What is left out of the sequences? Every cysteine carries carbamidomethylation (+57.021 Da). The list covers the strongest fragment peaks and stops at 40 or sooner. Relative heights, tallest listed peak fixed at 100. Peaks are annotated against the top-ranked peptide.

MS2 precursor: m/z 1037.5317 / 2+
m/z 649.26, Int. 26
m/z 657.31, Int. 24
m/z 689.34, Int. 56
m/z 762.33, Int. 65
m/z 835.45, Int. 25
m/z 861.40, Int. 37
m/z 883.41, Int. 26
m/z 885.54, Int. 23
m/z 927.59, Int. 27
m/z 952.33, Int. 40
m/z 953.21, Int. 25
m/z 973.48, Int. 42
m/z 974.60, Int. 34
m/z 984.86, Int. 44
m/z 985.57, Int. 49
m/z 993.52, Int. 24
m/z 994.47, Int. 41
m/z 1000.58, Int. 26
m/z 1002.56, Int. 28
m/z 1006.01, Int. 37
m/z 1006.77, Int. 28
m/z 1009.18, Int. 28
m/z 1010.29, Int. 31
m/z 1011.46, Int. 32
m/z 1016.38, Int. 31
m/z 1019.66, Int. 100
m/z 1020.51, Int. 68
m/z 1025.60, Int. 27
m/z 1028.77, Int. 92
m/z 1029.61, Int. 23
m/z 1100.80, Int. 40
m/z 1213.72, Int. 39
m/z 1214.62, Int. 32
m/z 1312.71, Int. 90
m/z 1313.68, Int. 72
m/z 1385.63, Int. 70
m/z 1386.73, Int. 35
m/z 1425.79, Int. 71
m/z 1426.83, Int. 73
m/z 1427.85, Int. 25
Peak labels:
m/z 649.26: y6
m/z 689.34: b8
m/z 762.33: y7
m/z 861.40: y8
m/z 927.59: b20^2+
m/z 1009.18: y21^2+
m/z 1028.77: p-H2O^2+
m/z 1213.72: b14
m/z 1214.62: b14 isotope
m/z 1312.71: b15
m/z 1313.68: b15 isotope
m/z 1385.63: y14
m/z 1386.73: y14 isotope
m/z 1425.79: b16
m/z 1426.83: b16 isotope
Candidate sequences:
- GLGAGHPVPSGGILVLGQDQDS 90%
Modified residues: none
Formula: C89H144N26O31
Neutral mass: 2073.049 Da
Order taken from the database: L2-V8, P9-L14, G17-Q20, D21-S22

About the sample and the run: Sample details: run type: standard; material: synthetic tryptic peptide pool. Fragmentation: CID; instrument: Orbitrap Fusion ETD. Fragments were measured at unit resolution, so match them within 0.5 m/z. Origin: chemical peptide synthesis.